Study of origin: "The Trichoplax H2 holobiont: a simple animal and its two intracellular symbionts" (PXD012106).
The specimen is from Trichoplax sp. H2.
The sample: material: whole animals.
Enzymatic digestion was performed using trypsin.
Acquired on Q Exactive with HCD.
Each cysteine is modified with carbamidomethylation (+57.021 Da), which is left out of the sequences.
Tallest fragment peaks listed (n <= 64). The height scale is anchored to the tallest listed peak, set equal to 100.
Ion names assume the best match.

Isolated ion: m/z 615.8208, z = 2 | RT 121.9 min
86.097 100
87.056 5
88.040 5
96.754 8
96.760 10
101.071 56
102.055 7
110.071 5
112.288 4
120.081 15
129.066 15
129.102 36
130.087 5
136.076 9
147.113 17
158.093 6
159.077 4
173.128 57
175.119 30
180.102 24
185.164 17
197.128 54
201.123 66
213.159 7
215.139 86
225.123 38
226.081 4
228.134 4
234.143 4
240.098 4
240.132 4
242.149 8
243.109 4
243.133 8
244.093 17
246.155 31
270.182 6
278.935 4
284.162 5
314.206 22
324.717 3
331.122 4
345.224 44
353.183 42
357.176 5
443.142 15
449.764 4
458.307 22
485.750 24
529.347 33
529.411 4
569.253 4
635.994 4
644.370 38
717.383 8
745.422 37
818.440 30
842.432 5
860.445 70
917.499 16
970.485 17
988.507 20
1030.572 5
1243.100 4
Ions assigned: y1 +R (175.119); y2 +A (246.155); y3 +V (345.224); y4 +I (458.307); y5 +A (529.347); y6 +D (644.370); y7 +T (745.422); y8 +D (860.445); y9 +Q (988.507); b2 +EL (243.133); y1-17 (158.093); y8-18 (842.432); y9-18 (970.485); y9-18^2+ (485.750); b2-18 (225.123); b3-18 (353.183); b5-18 (569.253); a1 (102.055); a2 (215.139); internal IV-28 (185.164); internal IV (213.159); internal LQ (242.149); internal QD (244.093); internal LQD (357.176); Imm-L/I (86.097); Imm-D (88.040); Imm-Q (101.071)
Proposed peptides:
- ELQDTDAIVAR (prob. 99%)
Formula: C51H87N15O20; Error: +1.5 ppm; Cleavages seen: 9 of 10; Measured neutral mass: 1229.627 Da; Order taken from the database: E1-L2